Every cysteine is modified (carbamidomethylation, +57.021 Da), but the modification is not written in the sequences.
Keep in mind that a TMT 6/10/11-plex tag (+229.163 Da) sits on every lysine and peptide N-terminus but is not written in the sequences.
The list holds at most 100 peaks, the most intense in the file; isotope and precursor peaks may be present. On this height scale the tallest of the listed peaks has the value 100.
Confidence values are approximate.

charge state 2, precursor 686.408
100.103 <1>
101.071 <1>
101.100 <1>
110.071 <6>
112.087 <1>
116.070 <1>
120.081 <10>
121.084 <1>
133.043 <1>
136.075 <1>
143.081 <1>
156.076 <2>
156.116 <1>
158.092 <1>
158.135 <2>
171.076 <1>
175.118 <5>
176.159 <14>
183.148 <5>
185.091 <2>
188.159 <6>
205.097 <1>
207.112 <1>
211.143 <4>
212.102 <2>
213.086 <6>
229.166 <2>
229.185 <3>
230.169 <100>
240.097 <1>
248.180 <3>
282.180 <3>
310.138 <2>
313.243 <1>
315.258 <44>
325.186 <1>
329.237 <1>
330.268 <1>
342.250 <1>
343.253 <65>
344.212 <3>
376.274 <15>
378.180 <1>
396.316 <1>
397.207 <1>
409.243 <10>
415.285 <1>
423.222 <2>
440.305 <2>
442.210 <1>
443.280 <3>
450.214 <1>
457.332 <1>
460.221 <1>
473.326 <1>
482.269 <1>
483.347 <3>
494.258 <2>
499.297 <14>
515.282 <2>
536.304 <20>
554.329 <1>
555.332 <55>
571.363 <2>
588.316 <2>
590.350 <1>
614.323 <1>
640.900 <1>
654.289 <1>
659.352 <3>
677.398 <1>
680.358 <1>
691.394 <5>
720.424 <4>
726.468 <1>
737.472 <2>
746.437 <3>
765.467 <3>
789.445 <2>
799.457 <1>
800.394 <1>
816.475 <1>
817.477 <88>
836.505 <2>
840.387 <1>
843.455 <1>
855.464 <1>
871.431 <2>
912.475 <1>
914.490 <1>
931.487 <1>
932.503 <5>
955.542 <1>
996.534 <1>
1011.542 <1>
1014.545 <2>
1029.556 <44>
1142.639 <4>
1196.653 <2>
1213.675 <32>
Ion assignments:
376.274 y1 +K
536.304 y2 +C
720.424 y4 +LA
817.477 y5 +P
409.243 y5++
932.503 y6 +D
1029.556 y7 +P
515.282 y7++
343.253 b1 +L
440.305 b2 +P
555.332 b3 +D
765.467 b5 +PL
836.505 b6 +A
996.534 b7 +C
914.490 y6-H2O
1011.542 y7-H2O
315.258 a1
737.472 a5
677.398 precursor-H2O++
183.148 internal-PL-CO
185.091 internal-PD-CO
211.143 internal-PL
213.086 internal-PD
282.180 internal-PLA
310.138 internal-PDP
397.207 internal-DPLA
423.222 internal-PDPL
442.210 internal-PLAC
494.258 internal-PDPLA
654.289 internal-PDPLAC
133.043 imm(C(cam))
230.169 tag ion
Match: LPDPLACK
Posterior probability: 99%
Mods: only the fixed ones
Backbone bonds with an ion: 7 of 7
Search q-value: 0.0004
Taxon: Nematostella vectensis
Measured neutral mass: 1370.801 Da
Order not shown by the fragments: none

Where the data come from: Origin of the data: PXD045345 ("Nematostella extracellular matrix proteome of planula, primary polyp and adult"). This one is from Nematostella vectensis. Conditions of this sample: material: decellularized mesoglea (extracellular matrix). Cleaved with trypsin. Instrument for these spectra: Q Exactive.